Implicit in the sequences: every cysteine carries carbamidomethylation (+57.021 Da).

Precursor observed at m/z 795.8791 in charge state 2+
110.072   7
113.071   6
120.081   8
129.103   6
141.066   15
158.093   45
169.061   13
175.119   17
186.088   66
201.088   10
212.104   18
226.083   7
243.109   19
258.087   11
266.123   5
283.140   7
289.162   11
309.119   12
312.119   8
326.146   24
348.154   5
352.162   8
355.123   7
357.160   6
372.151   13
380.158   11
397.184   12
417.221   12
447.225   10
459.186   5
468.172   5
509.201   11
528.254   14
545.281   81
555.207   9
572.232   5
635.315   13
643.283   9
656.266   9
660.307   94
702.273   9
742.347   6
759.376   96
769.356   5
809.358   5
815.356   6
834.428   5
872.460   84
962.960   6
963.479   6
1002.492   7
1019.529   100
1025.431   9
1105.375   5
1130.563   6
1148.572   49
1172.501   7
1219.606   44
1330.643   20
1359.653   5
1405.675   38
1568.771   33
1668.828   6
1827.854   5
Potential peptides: {"NAGT[Formyl]AEFLVDQQNR": "90%"}
PTMs: formylation on T4
Monoisotopic mass: 1589.7434 Da
Cleavages seen: 12 of 13
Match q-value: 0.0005
Protein: Pyruvate carboxylase (SMACR_05967, A0A8S8ZUM7)
Position in protein: 293-306
Fragment assignments:
immonium F: 120.081
a2: 158.093
b2-NH3: 169.061
y1: 175.119
b2: 186.088
internal-T[Formyl]A: 201.088
b3-NH3: 226.083
b3: 243.109
y2: 289.162
internal-AEF: 348.154
b4-NH3: 355.123
b4: 372.151
y3: 417.221
y4-NH3: 528.254
y4: 545.281
b6-NH3: 555.207
b6: 572.232
y5-NH3: 643.283
y5: 660.307
b7-NH3: 702.273
y6-NH3: 742.347
y6: 759.376
b8-NH3: 815.356
y7: 872.460
y8: 1019.529
y9-H2O: 1130.563
y9: 1148.572
y10: 1219.606
y11-H2O: 1330.643
y12: 1405.675

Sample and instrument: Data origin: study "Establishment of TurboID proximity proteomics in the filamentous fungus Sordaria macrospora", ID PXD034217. The sample material stems from Sordaria macrospora. Experimental condition: material: mycelium; medium: Sordaria Westergaard's medium with 50 nM biotin and 40 mg/L arginine; time: 4 days growth; treatment: biotin boost 10 µM, 30 min; extract: biotin affinity purification (Strep-Tactin). Enzyme: trypsin. These spectra were measured on Q Exactive HF. Fragment peaks have been charge-reduced to 1+ wherever their charge could be determined.